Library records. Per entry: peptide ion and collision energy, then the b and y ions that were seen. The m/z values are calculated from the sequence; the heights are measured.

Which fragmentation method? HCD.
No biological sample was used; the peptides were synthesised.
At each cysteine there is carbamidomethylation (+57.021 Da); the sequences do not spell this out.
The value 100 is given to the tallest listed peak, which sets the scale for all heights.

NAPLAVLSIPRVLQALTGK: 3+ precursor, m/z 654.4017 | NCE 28
1082.668 : 2.9 <y10>
888.559 : 100.0 <y17(2+)>
840.033 : 20.0 <y16(2+)>
783.490 : 57.1 <y15(2+)>
747.972 : 27.1 <y14(2+)>
698.438 : 24.3 <y13(2+)>
641.896 : 14.3 <y12(2+)>
616.380 : 2.9 <b12(2+)>
598.380 : 2.9 <y11(2+)>
566.330 : 1.4 <b6>
541.838 : 2.9 <y10(2+)>
467.261 : 1.4 <b5>
283.140 : 2.9 <b3>
186.087 : 10.0 <b2>

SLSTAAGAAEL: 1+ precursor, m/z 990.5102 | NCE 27
859.416 : 42.8 <b10>
790.394 : 7.8 <y9>
730.373 : 53.2 <b9>
703.362 : 11.7 <y8>
659.336 : 84.4 <b8>
602.314 : 27.3 <y7>
588.299 : 39.0 <b7>
531.277 : 100.0 <y6>
460.240 : 52.0 <y5>
403.219 : 2.6 <y4>
389.203 : 6.5 <b4>
332.182 : 13.0 <y3>
288.155 : 5.2 <b3>
261.145 : 11.7 <y2>
201.123 : 10.4 <b2>

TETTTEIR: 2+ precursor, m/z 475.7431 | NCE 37
849.431 : 7.0 <y7>
720.389 : 100.0 <y6>
619.341 : 35.0 <y5>
518.293 : 37.0 <y4>
433.193 : 6.0 <b4>
417.246 : 15.0 <y3>
332.145 : 5.0 <b3>
288.203 : 24.0 <y2>
231.098 : 43.0 <b2>
175.119 : 36.0 <y1>

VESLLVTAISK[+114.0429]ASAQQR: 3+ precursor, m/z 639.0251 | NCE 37
1373.750 : 14.0 <y12>
1274.681 : 49.0 <y11>
1173.633 : 31.0 <y10>
1102.596 : 41.0 <y9>
1013.588 : 7.0 <b10>
989.512 : 100.0 <y8>
902.480 : 33.0 <y7>
660.342 : 82.0 <y6>
637.844 : 6.0 <y11(2+)>
589.305 : 58.0 <y5>
551.802 : 5.0 <y9(2+)>
502.273 : 19.0 <y4>
495.260 : 10.0 <y8(2+)>
451.744 : 6.0 <y7(2+)>
431.236 : 11.0 <y3>
429.234 : 5.0 <b4>
316.150 : 22.0 <b3>
303.178 : 11.0 <y2>
229.118 : 69.0 <b2>
175.119 : 34.0 <y1>

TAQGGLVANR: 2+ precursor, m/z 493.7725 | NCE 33
885.490 : 2.0 <y9>
814.453 : 36.0 <y8>
686.394 : 100.0 <y7>
629.373 : 24.0 <y6>
572.352 : 8.0 <y5>
459.267 : 36.0 <y4>
443.249 : 1.0 <y9(2+)>
407.730 : 6.0 <y8(2+)>
360.199 : 42.0 <y3>
358.172 : 2.0 <b4>
301.151 : 5.0 <b3>
289.162 : 7.0 <y2>
175.119 : 8.0 <y1>
173.092 : 27.0 <b2>

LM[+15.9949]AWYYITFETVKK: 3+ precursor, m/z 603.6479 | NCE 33
1477.773 : 2.0 <y11>
1291.693 : 13.0 <y10>
1128.630 : 21.0 <y9>
965.567 : 33.0 <y8>
957.454 : 3.0 <b7>
852.483 : 100.0 <y7>
848.426 : 2.0 <y13(2+)>
844.370 : 26.0 <b6>
774.909 : 4.0 <y12(2+)>
751.435 : 51.0 <y6>
739.390 : 4.0 <y11(2+)>
681.307 : 36.0 <b5>
646.350 : 6.0 <y10(2+)>
604.366 : 37.0 <y5>
564.819 : 2.0 <y9(2+)>
518.243 : 11.0 <b4>
483.287 : 5.0 <y8(2+)>
475.324 : 26.0 <y4>
426.745 : 12.0 <y7(2+)>
376.221 : 7.0 <y6(2+)>
374.276 : 10.0 <y3>
332.164 : 16.0 <b3>
275.208 : 28.0 <y2>
261.127 : 24.0 <b2>
147.113 : 12.0 <y1>

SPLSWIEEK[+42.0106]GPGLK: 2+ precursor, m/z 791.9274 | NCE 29
1398.763 : 18.0 <y12>
1285.679 : 85.0 <y11>
1198.647 : 67.0 <y10>
1112.562 : 4.0 <b9>
1012.567 : 100.0 <y9>
899.483 : 91.0 <y8>
813.414 : 3.0 <b7>
770.441 : 26.0 <y7>
748.411 : 17.0 <y13(2+)>
684.372 : 15.0 <b6>
641.398 : 24.0 <y6>
571.287 : 15.0 <b5>
471.293 : 54.0 <y5>
414.271 : 33.0 <y4>
385.208 : 44.0 <b4>
317.218 : 3.0 <y3>
298.176 : 55.0 <b3>
185.092 : 59.0 <b2>
147.113 : 11.0 <y1>

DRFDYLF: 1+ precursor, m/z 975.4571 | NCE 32
860.430 : 67.0 <y6>
810.378 : 20.0 <b6>
697.294 : 20.0 <b5>
534.231 : 100.0 <b4>
419.204 : 15.0 <b3>
279.170 : 3.0 <y2>
272.135 : 12.0 <b2>

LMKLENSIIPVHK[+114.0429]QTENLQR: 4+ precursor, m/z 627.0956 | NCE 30
1130.591 : 3.0 <y8>
1010.532 : 1.0 <y16(2+)>
946.011 : 1.0 <y15(2+)>
929.512 : 10.0 <b8>
888.989 : 2.0 <y14(2+)>
888.453 : 5.0 <y7>
845.473 : 3.0 <y13(2+)>
816.428 : 14.0 <b7>
798.097 : 6.0 <y19(3+)>
788.931 : 32.0 <y12(2+)>
760.395 : 5.0 <y6>
754.417 : 8.0 <y18(3+)>
732.389 : 100.0 <y11(2+)>
729.396 : 2.0 <b6>
683.863 : 4.0 <y10(2+)>
659.347 : 2.0 <y5>
634.329 : 19.0 <y9(2+)>
615.353 : 1.0 <b5>
565.799 : 1.0 <y8(2+)>
530.305 : 4.0 <y4>
526.290 : 2.0 <y12(3+)>
488.595 : 8.0 <y11(3+)>
465.260 : 1.0 <b8(2+)>
456.244 : 1.0 <y10(3+)>
416.262 : 1.0 <y3>
408.718 : 2.0 <b7(2+)>
303.178 : 1.0 <y2>
245.132 : 2.0 <b2>
175.119 : 3.0 <y1>